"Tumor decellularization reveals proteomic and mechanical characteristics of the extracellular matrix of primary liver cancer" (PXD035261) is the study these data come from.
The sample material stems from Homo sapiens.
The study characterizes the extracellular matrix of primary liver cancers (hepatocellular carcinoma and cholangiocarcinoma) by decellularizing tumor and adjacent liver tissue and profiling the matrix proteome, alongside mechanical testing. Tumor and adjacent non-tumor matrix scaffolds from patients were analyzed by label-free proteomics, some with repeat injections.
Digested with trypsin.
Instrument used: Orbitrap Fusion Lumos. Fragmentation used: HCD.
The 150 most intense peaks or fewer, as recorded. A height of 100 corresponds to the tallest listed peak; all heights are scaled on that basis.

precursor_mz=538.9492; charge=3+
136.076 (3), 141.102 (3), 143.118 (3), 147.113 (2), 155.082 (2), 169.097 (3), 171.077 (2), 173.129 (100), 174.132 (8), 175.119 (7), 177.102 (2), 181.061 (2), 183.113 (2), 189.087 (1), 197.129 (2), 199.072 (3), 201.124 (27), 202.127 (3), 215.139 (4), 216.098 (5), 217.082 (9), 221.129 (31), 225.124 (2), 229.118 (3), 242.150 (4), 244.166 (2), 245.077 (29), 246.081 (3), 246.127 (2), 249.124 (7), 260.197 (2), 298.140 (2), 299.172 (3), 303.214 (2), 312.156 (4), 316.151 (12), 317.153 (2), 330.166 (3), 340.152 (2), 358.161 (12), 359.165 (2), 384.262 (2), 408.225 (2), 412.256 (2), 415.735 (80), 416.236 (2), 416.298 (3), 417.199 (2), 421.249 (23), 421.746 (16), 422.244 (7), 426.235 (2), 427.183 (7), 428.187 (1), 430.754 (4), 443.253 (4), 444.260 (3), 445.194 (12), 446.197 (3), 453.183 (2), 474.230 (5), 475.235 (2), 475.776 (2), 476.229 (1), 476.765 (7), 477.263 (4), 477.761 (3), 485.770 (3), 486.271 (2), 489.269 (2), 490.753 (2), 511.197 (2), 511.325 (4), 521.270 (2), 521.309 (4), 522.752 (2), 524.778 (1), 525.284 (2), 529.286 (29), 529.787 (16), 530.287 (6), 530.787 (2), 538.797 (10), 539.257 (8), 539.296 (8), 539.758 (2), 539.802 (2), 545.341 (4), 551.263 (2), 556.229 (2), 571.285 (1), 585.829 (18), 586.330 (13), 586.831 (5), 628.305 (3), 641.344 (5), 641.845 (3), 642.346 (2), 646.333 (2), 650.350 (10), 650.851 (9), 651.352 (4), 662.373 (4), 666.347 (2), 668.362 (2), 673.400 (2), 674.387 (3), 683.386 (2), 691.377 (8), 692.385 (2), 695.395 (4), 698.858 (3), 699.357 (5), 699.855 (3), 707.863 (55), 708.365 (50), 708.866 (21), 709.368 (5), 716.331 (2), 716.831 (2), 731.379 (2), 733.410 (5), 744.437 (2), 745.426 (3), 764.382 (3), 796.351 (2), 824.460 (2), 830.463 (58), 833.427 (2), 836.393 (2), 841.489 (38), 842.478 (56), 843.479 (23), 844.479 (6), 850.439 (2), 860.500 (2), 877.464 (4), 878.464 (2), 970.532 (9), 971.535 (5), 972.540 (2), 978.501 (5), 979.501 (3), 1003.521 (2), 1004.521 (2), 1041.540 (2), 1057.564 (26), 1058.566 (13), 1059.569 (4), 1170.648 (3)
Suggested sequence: SLDEISQ[+0.9840]PAQELKR
Certainty: very high
Precursor error: -0.2 ppm
Share of listed intensity explained: 58%
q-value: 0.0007
Protein match: Collagen alpha-3(VI) chain (COL6A3, P12111)
Neutral mass: 1613.826 Da
Order not shown by the fragments: S1-L2
Fragment matches:
- y1, 175.119
- y2, 303.214
- y3, 416.298
- y4, 545.341
- y5, 673.400
- y6, 744.437
- y7, 841.489
- y7++, 421.249
- y8, 970.532
- y8++, 485.770
- y9, 1057.564
- y9++, 529.286
- y10, 1170.648
- y10++, 585.829
- y11++, 650.350
- y12++, 707.863
- b2, 201.124
- b3, 316.151
- b4, 445.194
- y7-NH3, 824.460
- y8-H2O++, 476.765
- y11-H2O++, 641.344
- y12-H2O++, 698.858
- y12-NH3++, 699.357
- b2-H2O, 183.113
- b3-H2O, 298.140
- b4-H2O, 427.183
- a2, 173.129
- a4, 417.199
- int PA-CO, 141.102
- int PA, 169.097
- int SQ[+0.9840]-CO, 189.087
- int SQ[+0.9840]-H2O, 199.072
- int SQ[+0.9840], 217.082
- int LD, 229.118
- int DE, 245.077
- int EIS-H2O, 312.156
- int EIS, 330.166
- int LDE-H2O, 340.152
- int LDE, 358.161
- a2 iso1, 174.132
- b2 iso1, 202.127
- int DE iso1, 246.081
- b3 iso1, 317.153
- int LDE iso1, 359.165
- b4-H2O iso1, 428.187
- b4 iso1, 446.197
- y8-H2O++ iso1, 477.263
- y8-H2O++ iso2, 477.761
- y8++ iso1, 486.271
- y9++ iso1, 529.787
- y9++ iso2, 530.287
- y9++ iso3, 530.787
- y10++ iso1, 586.330
- y10++ iso2, 586.831
- y11-H2O++ iso1, 641.845
- y11-H2O++ iso2, 642.346
- y11++ iso1, 650.851
- y11++ iso2, 651.352
- y12-NH3++ iso1, 699.855
- y12++ iso1, 708.365
- y12++ iso2, 708.866
- y12++ iso3, 709.368
- y8 iso1, 971.535
- y8 iso2, 972.540
- y9 iso1, 1058.566
- y9 iso2, 1059.569